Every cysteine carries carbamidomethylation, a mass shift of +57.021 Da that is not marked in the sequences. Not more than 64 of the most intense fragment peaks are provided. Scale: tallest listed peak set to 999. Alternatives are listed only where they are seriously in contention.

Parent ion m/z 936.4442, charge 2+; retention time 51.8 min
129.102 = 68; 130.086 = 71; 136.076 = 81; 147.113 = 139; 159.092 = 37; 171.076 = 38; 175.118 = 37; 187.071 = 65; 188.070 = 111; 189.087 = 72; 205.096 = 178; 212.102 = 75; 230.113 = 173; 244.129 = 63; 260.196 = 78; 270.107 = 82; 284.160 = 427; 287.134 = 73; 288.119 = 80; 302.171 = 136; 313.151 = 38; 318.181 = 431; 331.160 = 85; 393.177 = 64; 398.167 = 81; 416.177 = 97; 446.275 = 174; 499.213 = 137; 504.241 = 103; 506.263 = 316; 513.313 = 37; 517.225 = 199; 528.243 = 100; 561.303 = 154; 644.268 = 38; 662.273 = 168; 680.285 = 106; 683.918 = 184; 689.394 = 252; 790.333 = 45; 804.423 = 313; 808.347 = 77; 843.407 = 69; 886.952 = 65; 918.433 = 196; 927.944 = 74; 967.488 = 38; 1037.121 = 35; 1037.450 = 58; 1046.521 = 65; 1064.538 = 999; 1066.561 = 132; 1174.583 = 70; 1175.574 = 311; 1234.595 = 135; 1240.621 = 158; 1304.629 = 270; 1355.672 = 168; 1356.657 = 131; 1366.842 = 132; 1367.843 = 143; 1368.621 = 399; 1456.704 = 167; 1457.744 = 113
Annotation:
147.113	y1
260.196	y2
446.275	y3
561.303	y4
689.394	y5
804.423	y6
967.488	y7
1064.538	y8
1355.672	y10
1456.704	y11
843.407	y13(2+)
187.071	b2
288.119	b3
416.177	b4
517.225	b5
680.285	b6
808.347	b7
129.102	y1-H2O
130.086	y1-NH3
1046.521	y8-H2O
1174.583	y9-H2O
1175.574	y9-NH3
270.107	b3-H2O
398.167	b4-H2O
499.213	b5-H2O
662.273	b6-H2O
790.333	b7-H2O
212.102	TQ-H2O internal
230.113	TQ internal
244.129	N[Deamidated]K internal
313.151	TQT-H2O internal
331.160	TQT internal
393.177	QTY internal
504.241	PYN[Deamidated]K internal
136.076	immonium Y
159.092	immonium W
Top candidate: ADTQTYQPYN[Deamidated]KDWIK
Confidence: confident
Theoretical neutral mass: 1870.8737 Da
Precursor mass error: +0.1 ppm
Bond coverage: 13 of 14

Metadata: organism=Homo sapiens. Sample conditions: method: label-free. Digest: trypsin. The experiment used HCD for fragmentation.